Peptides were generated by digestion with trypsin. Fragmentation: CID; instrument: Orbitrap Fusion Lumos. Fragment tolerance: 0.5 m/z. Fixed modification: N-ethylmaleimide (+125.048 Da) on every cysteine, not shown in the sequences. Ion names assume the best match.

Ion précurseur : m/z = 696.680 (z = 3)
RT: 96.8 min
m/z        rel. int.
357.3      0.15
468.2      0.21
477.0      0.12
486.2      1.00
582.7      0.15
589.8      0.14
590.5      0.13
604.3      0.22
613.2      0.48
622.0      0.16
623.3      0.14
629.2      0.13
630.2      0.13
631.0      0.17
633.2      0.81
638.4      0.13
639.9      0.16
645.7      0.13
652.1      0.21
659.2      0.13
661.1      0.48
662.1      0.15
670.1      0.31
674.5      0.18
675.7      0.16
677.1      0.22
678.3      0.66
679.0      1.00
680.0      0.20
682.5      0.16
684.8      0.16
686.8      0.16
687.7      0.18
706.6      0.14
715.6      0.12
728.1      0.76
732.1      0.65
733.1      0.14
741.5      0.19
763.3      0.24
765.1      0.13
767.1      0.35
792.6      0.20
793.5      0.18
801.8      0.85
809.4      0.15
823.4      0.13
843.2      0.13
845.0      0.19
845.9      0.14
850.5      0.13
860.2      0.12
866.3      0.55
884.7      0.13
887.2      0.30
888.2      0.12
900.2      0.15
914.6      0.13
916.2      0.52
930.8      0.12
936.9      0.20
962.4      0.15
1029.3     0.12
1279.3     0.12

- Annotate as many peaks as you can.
  486.2	y4
633.2	y5 +F
732.1	y6 +V
661.1	y11++
767.1	b7
622.0	b11++
679.0	b12++ +L
728.1	b13++ +V
801.8	b14++ +F
866.3	b15++ +E
914.6	b16++ +P
962.4	b17-H2O++
613.2	y10++ or b11-H2O++
733.1	y6 iso1

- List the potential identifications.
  {"HGNEELSPESYLVFEPLK": "99%"}

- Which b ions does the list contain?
  b7, b11, b12, b13, b14, b15 and b16.

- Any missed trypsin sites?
  No site was missed.